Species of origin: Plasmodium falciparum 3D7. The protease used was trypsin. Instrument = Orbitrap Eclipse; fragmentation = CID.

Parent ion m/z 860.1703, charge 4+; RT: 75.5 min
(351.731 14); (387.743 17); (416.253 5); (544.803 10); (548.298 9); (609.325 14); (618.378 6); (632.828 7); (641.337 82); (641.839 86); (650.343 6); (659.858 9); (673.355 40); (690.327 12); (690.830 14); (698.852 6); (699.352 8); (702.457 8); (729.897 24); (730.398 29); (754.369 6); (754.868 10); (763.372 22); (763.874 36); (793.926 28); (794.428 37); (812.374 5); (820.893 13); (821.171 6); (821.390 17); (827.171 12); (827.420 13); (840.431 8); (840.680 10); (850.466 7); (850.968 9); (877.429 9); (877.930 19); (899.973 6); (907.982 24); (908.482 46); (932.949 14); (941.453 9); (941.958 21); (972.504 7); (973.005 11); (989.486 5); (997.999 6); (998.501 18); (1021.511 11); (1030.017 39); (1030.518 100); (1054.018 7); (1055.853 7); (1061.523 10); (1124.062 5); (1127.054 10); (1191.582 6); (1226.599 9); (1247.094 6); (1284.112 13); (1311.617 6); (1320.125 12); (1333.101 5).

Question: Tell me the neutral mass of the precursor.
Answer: 3436.652 Da, the result of (m/z minus 1.00728) times 4.

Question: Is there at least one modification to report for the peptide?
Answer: Yes, it is modified: a TMT 6/10/11-plex tag on the N-terminus, a TMT 6/10/11-plex tag on K1, phosphorylation on S16 and a TMT 6/10/11-plex tag on K22.

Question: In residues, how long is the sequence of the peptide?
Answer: 22 residues in total.

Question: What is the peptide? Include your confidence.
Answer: (+229.16)-K(+229.16)DEQEEQIQLDEDWHS(+79.97)DRGANK(+229.16)
Match confidence: 99%

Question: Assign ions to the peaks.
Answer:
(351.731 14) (b2++); (387.743 17) (y5++); (416.253 5) (b3++); (544.803 10) (b5++); (548.298 9) (y8-H3PO4++); (609.325 14) (b6++); (618.378 6) (y4+); (632.828 7) (?); (641.337 82) (y9-H3PO4++); (641.839 86) (y9-H3PO4++ iso1); (650.343 6) (?); (659.858 9) (?); (673.355 40) (b7++); (690.327 12) (y9++); (690.830 14) (y9++ iso1); (698.852 6) (y10-H3PO4++); (699.352 8) (y10-H3PO4++ iso1); (702.457 8) (b2+); (729.897 24) (b8++); (730.398 29) (b8++ iso1); (754.369 6) (?); (754.868 10) (?); (763.372 22) (y11-H3PO4++); (763.874 36) (y11-H3PO4++ iso1); (793.926 28) (b9++); (794.428 37) (b9++ iso1); (812.374 5) (?); (820.893 13) (y12-H3PO4++); (821.171 6) (?); (821.390 17) (y12-H3PO4++ iso1); (827.171 12) (?); (827.420 13) (?); (840.431 8) (?); (840.680 10) (?); (850.466 7) (b10++); (850.968 9) (b10++ iso1); (877.429 9) (y13-H3PO4++); (877.930 19) (y13-H3PO4++ iso1); (899.973 6) (?); (907.982 24) (b11++); (908.482 46) (b11++ iso1); (932.949 14) (?); (941.453 9) (y14-H3PO4++); (941.958 21) (?); (972.504 7) (b12++); (973.005 11) (b12++ iso1); (989.486 5) (?); (997.999 6) (y15-H3PO4++); (998.501 18) (?); (1021.511 11) (b13-NH3++); (1030.017 39) (b13++); (1030.518 100) (?); (1054.018 7) (?); (1055.853 7) (?); (1061.523 10) (?); (1124.062 5) (?); (1127.054 10) (?); (1191.582 6) (b15++); (1226.599 9) (?); (1247.094 6) (?); (1284.112 13) (?); (1311.617 6) (?); (1320.125 12) (?); (1333.101 5) (?).

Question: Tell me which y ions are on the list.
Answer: y4, y5 and y9.

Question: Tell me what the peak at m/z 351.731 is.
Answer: Peak at m/z 351.731, assigned b2++: the first 2 residues (KD), charge 2+.